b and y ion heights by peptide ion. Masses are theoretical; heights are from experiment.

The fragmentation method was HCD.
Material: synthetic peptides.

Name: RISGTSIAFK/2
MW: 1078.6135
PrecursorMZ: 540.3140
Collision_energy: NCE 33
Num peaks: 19
147.113 48 y1
270.192 1 b2
294.181 53 y2
301.666 1 b6++
357.224 1 b3
358.208 4 b7++
365.218 19 y3
393.727 6 b8++
414.246 1 b4
478.302 2 y4
515.294 4 b5
565.334 1 y5
602.326 43 b6
715.410 45 b7
723.404 1 y7
786.447 100 b8
810.436 3 y8
923.520 2 y9
933.515 33 b9

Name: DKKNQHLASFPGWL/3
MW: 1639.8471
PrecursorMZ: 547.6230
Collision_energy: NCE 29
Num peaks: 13
132.102 57 y1
244.129 3 b2
318.181 9 y2
375.203 2 y3
468.257 4 b8++
472.255 5 y4
511.773 4 b9++
585.307 38 b10++
633.833 9 b11++
662.344 100 b12++
755.383 29 b13++
935.506 3 b8
1169.606 5 b10

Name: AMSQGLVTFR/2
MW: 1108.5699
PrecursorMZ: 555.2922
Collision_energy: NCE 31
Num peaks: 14
175.119 7 y1
203.085 27 b2
290.117 5 b3
322.187 6 y2
410.737 1 y7++
423.235 29 y3
454.253 3 y8++
475.197 1 b5
522.303 34 y4
635.388 17 y5
692.409 99 y6
820.468 22 y7
907.500 100 y8
1038.540 1 y9

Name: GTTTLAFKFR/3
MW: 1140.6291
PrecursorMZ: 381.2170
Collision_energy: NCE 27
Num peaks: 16
159.076 34 b2
161.597 1 y2++
175.119 6 y1
225.645 5 y3++
299.179 20 y4++
322.187 50 y2
334.698 29 y5++
391.240 62 y6++
441.763 66 y7++
450.282 52 y3
492.287 100 y8++
542.811 1 y9++
597.351 61 y4
668.388 93 y5
781.472 50 y6
882.520 5 y7

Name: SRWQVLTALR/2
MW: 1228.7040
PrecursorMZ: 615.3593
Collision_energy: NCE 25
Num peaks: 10
175.119 100 y1
244.140 25 b2
288.203 8 y2
573.372 22 y5
672.440 10 y6
800.499 13 y7
871.478 9 b7
942.516 17 b8
986.578 40 y8
1055.600 44 b9

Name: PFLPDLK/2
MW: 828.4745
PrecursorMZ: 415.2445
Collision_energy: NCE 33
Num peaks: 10
147.113 39 y1
245.128 100 b2
260.197 98 y2
358.213 31 b3
375.224 9 y3
455.265 1 b4
472.277 88 y4
570.292 10 b5
585.361 36 y5
732.429 28 y6

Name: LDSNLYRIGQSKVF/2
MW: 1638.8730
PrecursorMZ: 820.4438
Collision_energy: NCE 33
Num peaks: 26
166.086 6 y1
229.118 31 b2
265.155 12 y2
316.150 8 b3
393.250 8 y3
430.193 17 b4
480.282 5 y4
543.277 12 b5
665.362 4 y6
688.370 10 b12++
706.388 12 y12++
737.904 100 b13++
763.902 5 y13++
778.446 3 y7
862.442 25 b7
934.547 13 y8
975.526 13 b8
1032.547 9 b9
1097.610 22 y9
1160.606 30 b10
1210.694 7 y10
1247.638 23 b11
1324.737 3 y11
1375.733 16 b12
1411.769 4 y12
1526.796 2 y13

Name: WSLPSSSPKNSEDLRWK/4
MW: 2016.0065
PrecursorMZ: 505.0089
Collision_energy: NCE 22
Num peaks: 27
147.113 1 y1
274.119 9 b2
301.692 27 y4++
333.192 1 y2
359.206 2 y5++
387.203 1 b3
424.895 1 y10+++
453.905 1 y11+++
467.243 1 y7++
482.916 1 y12+++
489.293 1 y3
511.927 2 y13+++
524.265 1 y8++
544.278 100 y14+++
562.281 1 b15+++
581.972 37 y15+++
602.377 1 y4
610.983 24 y16+++
624.308 8 b16+++
636.838 2 y10++
650.812 1 b12++
680.354 1 y11++
708.326 5 b13++
717.404 1 y5
723.870 2 y12++
767.386 3 y13++
815.913 14 y14++

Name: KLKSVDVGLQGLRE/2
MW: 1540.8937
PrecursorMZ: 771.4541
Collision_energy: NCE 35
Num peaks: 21
148.060 5 y1
242.186 29 b2
304.162 6 y2
370.281 16 b3
474.267 10 y4
543.301 3 y10++
556.382 5 b5
602.326 11 y5
650.865 42 y12++
671.409 11 b6
707.407 12 y13++
715.410 8 y6
770.477 5 b7
772.431 54 y7
871.500 84 y8
940.583 3 b9
986.527 61 y9
1085.595 34 y10
1172.627 100 y11
1300.722 31 y12
1413.806 9 y13

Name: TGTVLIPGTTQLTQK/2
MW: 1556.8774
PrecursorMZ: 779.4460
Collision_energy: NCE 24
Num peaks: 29
147.113 1 y1
159.076 1 b2
260.124 2 b3
275.171 1 y2
359.193 4 b4
376.219 1 y3
472.277 23 b5
487.269 2 y9++
489.303 1 y4
543.811 1 y10++
585.361 19 b6
600.353 1 y11++
617.362 1 y5
649.888 1 y12++
682.413 1 b7
718.409 1 y6
739.435 1 b8
819.457 1 y7
840.483 1 b9
876.479 2 y8
941.530 1 b10
973.531 100 y9
1069.589 1 b11
1086.615 11 y10
1182.673 1 b12
1199.699 6 y11
1283.721 1 b13
1298.768 1 y12
1411.779 1 b14